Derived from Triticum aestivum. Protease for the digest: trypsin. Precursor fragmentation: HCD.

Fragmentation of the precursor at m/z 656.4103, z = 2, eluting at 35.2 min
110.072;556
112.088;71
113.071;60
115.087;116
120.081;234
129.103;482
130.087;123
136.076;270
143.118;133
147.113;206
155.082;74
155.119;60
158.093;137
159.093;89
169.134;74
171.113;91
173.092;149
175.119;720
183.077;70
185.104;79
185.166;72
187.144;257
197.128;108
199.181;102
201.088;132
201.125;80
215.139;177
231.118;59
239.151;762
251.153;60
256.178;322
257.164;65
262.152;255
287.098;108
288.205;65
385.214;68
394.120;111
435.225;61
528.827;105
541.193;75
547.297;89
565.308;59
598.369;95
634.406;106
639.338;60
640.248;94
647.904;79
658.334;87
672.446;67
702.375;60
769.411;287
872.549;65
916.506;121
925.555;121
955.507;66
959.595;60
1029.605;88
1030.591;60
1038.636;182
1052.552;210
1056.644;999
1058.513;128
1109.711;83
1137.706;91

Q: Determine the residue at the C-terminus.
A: That is arginine (R).

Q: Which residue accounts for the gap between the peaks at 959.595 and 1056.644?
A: The step is 97.049; proline (P) has residue mass 97.053 and matches it.

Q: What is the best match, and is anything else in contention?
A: VRPSTVATLLVR, very high

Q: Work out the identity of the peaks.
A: 175.119 (y1), 672.446 (y6), 959.595 (y9), 1056.644 (y10), 528.827 (y10(2+)), 256.178 (b2), 925.555 (b9), 1038.636 (b10), 1137.706 (b11), 158.093 (y1-NH3), 257.164 (y2-NH3), 598.369 (y11-NH3(2+)), 239.151 (b2-NH3), 1109.711 (a11), 647.904 (p-NH3(2+)), 112.088 (imm R-NH3)

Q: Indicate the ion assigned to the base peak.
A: It is y10 at m/z 1056.644: the last 10 residues (PSTVATLLVR), charge 1+.